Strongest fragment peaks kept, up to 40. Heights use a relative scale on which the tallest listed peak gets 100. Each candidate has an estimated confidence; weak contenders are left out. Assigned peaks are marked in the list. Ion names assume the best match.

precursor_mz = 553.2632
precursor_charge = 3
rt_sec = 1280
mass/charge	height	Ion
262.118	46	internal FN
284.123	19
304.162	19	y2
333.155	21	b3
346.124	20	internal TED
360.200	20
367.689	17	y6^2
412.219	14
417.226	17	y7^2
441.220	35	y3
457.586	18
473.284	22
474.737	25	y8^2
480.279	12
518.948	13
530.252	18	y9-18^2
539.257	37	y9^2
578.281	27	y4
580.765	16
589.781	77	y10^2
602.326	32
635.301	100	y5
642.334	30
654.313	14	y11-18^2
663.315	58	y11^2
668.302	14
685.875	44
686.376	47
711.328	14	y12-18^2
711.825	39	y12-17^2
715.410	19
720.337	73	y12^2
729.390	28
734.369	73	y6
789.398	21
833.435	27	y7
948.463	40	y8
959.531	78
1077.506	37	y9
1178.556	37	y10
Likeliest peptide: AFNFTEDVVGHHER
ID confidence: very strong
Alternatives: none in contention
Error: +2.0 ppm | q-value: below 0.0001 | Observed mass: 1656.768 Da | Residues the ladder does not order: A1-F2, E13-R14
Probably co-isolated: TPSPDAKPFIEIGQR, 3+, precursor 552.63. Ions: 360.200: y3 | 473.284: y4 | 602.326: y5 | 715.410: y6 | 959.531: y8

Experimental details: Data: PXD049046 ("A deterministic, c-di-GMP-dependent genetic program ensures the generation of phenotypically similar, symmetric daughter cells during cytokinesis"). In terms of species, the sample is from Myxococcus xanthus. Experimental condition: material: cells; treatment: biotin 100 µM and cephalexin 35 µg/ml; time: 4 h; medium: 1% CTT liquid medium; extract: streptavidin enrichment of biotinylated proteins, on-bead tryptic digest. Protein digestion was performed with trypsin. MS/MS on Orbitrap Exploris 480, fragmentation by HCD.